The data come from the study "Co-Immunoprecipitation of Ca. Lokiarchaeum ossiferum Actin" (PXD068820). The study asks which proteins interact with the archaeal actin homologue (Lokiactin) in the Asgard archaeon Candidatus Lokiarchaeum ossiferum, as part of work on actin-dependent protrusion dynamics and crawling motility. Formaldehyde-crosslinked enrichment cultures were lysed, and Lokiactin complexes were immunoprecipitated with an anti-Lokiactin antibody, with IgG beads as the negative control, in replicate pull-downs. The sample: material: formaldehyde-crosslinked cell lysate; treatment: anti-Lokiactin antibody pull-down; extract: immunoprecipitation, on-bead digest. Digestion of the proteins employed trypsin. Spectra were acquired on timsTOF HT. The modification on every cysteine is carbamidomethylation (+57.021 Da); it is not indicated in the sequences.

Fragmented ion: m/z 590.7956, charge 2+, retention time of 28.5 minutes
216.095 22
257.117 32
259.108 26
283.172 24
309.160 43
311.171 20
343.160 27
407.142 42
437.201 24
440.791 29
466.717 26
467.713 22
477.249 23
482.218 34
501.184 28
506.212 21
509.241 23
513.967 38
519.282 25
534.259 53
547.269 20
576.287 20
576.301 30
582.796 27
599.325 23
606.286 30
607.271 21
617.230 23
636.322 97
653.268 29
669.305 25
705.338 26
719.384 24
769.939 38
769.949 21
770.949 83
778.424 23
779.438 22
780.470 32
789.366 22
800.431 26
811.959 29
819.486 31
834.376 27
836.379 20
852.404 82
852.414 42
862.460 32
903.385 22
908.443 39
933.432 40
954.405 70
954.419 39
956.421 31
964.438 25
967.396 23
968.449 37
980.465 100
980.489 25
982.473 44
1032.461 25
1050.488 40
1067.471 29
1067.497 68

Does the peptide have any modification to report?
No, none.

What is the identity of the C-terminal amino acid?
That is lysine (K).

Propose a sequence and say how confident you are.
ISQFEDNISK 99%

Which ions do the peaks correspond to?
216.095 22 ?
257.117 32 ?
259.108 26 ?
283.172 24 ?
309.160 43 ?
311.171 20 b3-H2O
343.160 27 DNI internal
407.142 42 ?
437.201 24 ?
440.791 29 ?
466.717 26 ?
467.713 22 ?
477.249 23 ?
482.218 34 y8-NH3++
501.184 28 ?
506.212 21 ?
509.241 23 ?
513.967 38 ?
519.282 25 ?
534.259 53 y9++
547.269 20 ?
576.287 20 ?
576.301 30 y5
582.796 27 ?
599.325 23 ?
606.286 30 ?
607.271 21 ?
617.230 23 ?
636.322 97 ?
653.268 29 ?
669.305 25 ?
705.338 26 y6
719.384 24 ?
769.939 38 ?
769.949 21 ?
770.949 83 ?
778.424 23 ?
779.438 22 ?
780.470 32 ?
789.366 22 ?
800.431 26 ?
811.959 29 ?
819.486 31 ?
834.376 27 b7
836.379 20 ?
852.404 82 ?
852.414 42 y7
862.460 32 ?
903.385 22 ?
908.443 39 ?
933.432 40 ?
954.405 70 ?
954.419 39 ?
956.421 31 ?
964.438 25 ?
967.396 23 ?
968.449 37 ?
980.465 100 y8
980.489 25 ?
982.473 44 ?
1032.461 25 ?
1050.488 40 y9-NH3
1067.471 29 ?
1067.497 68 y9